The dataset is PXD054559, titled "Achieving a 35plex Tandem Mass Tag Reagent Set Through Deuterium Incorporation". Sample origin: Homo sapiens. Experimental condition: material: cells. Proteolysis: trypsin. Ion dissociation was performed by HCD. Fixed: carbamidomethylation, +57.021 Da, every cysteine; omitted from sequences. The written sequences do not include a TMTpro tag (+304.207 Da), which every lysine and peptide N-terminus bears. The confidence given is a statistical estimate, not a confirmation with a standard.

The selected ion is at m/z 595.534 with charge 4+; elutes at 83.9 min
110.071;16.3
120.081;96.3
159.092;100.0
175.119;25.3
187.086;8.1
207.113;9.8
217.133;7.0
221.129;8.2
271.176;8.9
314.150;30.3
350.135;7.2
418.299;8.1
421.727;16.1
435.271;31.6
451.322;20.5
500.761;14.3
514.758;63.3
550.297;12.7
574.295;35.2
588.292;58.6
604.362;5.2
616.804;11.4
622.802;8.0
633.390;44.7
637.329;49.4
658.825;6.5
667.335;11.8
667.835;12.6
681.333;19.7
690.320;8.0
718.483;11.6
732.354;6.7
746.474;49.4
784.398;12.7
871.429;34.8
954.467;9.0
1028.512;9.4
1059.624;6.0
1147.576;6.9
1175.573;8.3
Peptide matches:
1) RHEDGEFWM[Oxidation]SFSDFLR (99%)
PTMs: oxidation on M9
Chemical formula: C101[13C]7H152N26[15N]2O31S
Calculated mass: 2378.1075 Da
Cleavages seen: 10 of 15
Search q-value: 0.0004
Precursor neutral mass: 2378.107 Da
Order taken from the database: R1-D4, G5-E6, F14-L15
Fragment annotation:
m/z 110.071: imm H
m/z 120.081: imm F
m/z 159.092: imm W
m/z 175.119: y1
m/z 271.176: y2-NH3
m/z 350.135: internal FSD
m/z 421.727: b4++
m/z 435.271: y3
m/z 514.758: b6++
m/z 550.297: y4
m/z 588.292: b7++
m/z 637.329: y5
m/z 681.333: b8++
m/z 784.398: y6
m/z 871.429: y7
m/z 954.467: y8-CH4SO
m/z 1028.512: b6
m/z 1147.576: a7
m/z 1175.573: b7